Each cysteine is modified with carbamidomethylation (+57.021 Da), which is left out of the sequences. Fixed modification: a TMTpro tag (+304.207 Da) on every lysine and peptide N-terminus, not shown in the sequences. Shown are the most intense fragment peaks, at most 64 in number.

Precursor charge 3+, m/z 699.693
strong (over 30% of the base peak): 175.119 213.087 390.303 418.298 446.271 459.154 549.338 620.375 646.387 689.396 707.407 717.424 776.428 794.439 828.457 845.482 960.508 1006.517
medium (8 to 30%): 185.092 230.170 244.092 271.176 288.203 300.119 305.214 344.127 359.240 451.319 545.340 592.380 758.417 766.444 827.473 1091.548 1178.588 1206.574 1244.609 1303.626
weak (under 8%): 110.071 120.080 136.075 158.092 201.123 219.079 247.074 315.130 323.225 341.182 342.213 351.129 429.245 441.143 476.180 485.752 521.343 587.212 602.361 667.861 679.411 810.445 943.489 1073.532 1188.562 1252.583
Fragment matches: 418.298: b(1), 549.338: b(2), 717.424: y(7), 646.387: y(6), 620.375: b(3), 213.087: int(PD), 845.482: y(8), 794.439: b(5), 707.407: b(4), 960.508: y(9), 446.271: y(4), 776.428: b(5)-H2O, 689.396: b(4)-H2O, 175.119: y(1), 1006.517: b(7), 459.154: int(PDMD), 828.457: y(8)-NH3, 390.303: a(1), 545.340: y(5), 1206.574: y(11), 1091.548: y(10), 305.214: tag ion, 185.092: int(SP), 766.444: a(5), 1303.626: y(12), 271.176: y(2)-NH3, 300.119: int(SPD), 359.240: y(3), 827.473: y(8)-H2O, 344.127: int(PDM), 288.203: y(2), 244.092: int(DQ), 592.380: a(3), 342.213: y(3)-NH3, 1073.532: y(10)-H2O, 1252.583: b(9), 429.245: y(4)-NH3, 158.092: y(1)-NH3, 679.411: a(4), 247.074: int(DM), 1188.562: y(11)-H2O, 943.489: y(9)-NH3, 315.130: int(DQA), 602.361: b(3)-H2O, 201.123: int(TV), 587.212: int(PDMDQ), 521.343: a(2), 219.079: int(DM-CO)
Leading candidate: IMASSPDMDQATVSALR
Probability: 99%
PTMs: only the fixed ones | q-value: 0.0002 | From protein: Pyrroline-5-carboxylate reductase 1, mitochondrial (Pycr1, Q922W5) | Position in protein: 30-46 | Protein's organism: Mus musculus

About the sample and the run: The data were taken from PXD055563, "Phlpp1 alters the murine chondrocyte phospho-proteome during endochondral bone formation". Species: Mus musculus. The sample: material: chondrocytes; extract: total protein (unenriched); fraction: 03. The sample was digested using trypsin. These spectra were measured on Orbitrap Fusion Lumos.